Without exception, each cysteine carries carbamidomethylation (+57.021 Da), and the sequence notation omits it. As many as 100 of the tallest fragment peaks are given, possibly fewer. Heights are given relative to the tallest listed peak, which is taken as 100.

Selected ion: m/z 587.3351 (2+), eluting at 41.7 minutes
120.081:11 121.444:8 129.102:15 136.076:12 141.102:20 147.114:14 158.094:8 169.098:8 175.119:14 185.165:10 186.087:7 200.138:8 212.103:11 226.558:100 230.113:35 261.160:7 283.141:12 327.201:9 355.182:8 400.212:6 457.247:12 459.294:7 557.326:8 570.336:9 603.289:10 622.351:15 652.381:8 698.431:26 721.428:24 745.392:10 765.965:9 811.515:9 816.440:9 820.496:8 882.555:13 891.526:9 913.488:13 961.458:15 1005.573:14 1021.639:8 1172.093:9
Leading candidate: APNAVVYAQLK
Match confidence: 0.99
Competing matches: none found
PTMs: none; Error: +0.2 ppm; Explained intensity: 25%; Bond coverage: 6 of 10; Precursor neutral mass: 1172.656 Da; Order not shown by the fragments: A1-P2, V6-Y7, A8-L10
Assignments: y1-H2O = 129.102, imm Y = 136.076, a2 = 141.102, y1 = 147.114, b2 = 169.098, b3 = 283.141, y4 = 459.294, y6 = 721.428, y7 = 820.496, y8 = 891.526, y9 = 1005.573

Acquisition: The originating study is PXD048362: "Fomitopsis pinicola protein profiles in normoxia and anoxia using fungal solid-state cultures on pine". The biological source of the sample is Fomitopsis pinicola. Proteins run briefly into SDS-PAGE, excised as a single band, trypsin digested; peptides analysed by LC-MS/MS on an Orbitrap (Q-Exactive HF / Exploris 480). The protein sample was treated with trypsin for digestion. Acquired on Orbitrap Exploris 480.